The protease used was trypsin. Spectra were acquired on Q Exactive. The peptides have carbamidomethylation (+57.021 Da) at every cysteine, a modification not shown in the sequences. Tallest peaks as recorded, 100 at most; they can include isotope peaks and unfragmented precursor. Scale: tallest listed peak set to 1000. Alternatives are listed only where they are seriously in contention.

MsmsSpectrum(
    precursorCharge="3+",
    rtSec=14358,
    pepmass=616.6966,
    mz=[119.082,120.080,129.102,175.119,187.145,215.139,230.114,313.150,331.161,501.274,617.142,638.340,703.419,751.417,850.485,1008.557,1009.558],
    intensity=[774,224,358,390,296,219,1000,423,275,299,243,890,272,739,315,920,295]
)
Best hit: TQTILGLLSAVLHSAPAR
Chance of being right: 90%
Precursor mass error: +2.8 ppm
Matched intensity: 76%
Backbone bonds with an ion: 8 of 17
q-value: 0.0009
Residues whose order the peaks leave open: T1-Q2, I4-L8, S9-A10, S14-A17
Peak labels:
- b(2), 230.114
- y(10), 1008.557
- y(6), 638.340
- y(7), 751.417
- b(3)-H2O, 313.150
- y(1), 175.119
- y(8), 850.485
- y(5), 501.274
- int. TI-CO, 187.145
- y(10) M+1, 1009.558
- b(3), 331.161
- int. TI, 215.139